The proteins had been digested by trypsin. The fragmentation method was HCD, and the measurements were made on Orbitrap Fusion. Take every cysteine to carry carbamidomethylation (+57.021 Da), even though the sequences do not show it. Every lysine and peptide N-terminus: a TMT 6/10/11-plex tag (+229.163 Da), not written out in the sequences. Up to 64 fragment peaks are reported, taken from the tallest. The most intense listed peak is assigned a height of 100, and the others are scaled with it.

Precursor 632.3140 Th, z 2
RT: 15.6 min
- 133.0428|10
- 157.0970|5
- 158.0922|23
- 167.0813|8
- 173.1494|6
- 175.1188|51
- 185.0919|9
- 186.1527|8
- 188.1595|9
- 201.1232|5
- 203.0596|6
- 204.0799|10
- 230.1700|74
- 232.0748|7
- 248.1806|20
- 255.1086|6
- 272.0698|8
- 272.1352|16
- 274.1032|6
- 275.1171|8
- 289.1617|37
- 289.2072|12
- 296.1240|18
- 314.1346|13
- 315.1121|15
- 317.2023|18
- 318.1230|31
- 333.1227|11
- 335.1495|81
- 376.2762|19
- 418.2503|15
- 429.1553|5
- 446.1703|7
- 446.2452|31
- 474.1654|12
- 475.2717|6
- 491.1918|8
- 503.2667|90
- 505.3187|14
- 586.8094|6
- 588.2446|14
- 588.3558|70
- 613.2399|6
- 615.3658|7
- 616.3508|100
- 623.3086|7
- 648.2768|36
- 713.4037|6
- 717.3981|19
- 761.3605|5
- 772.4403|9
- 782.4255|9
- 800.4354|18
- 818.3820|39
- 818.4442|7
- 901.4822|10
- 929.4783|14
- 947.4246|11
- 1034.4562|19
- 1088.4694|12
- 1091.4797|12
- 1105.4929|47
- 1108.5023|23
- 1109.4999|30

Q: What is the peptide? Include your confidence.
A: {"SEGLPSECR": 0.99}

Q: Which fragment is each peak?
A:
* 175.1188 = y1
* 335.1495 = y2
* 648.2768 = y5
* 761.3605 = y6
* 818.3820 = y7
* 947.4246 = y8
* 317.2023 = b1
* 446.2452 = b2
* 503.2667 = b3
* 616.3508 = b4
* 713.4037 = b5
* 800.4354 = b6
* 929.4783 = b7
* 158.0922 = y1-17
* 318.1230 = y2-17
* 782.4255 = b6-18
* 289.2072 = a1
* 418.2503 = a2
* 475.2717 = a3
* 588.3558 = a4
* 772.4403 = a6
* 901.4822 = a7
* 623.3086 = prec-18(2+)
* 157.0970 = int. PS-28
* 167.0813 = int. PS-18
* 185.0919 = int. PS
* 296.1240 = int. PSE-18
* 314.1346 = int. PSE
* 474.1654 = int. PSEC
* 133.0428 = imm(C(cam))
* 230.1700 = cleaved tag

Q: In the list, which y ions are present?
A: y1, y2, y5, y6, y7 and y8.

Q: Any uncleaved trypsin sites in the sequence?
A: Count: 0.

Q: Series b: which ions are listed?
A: b1, b2, b3, b4, b5, b6 and b7.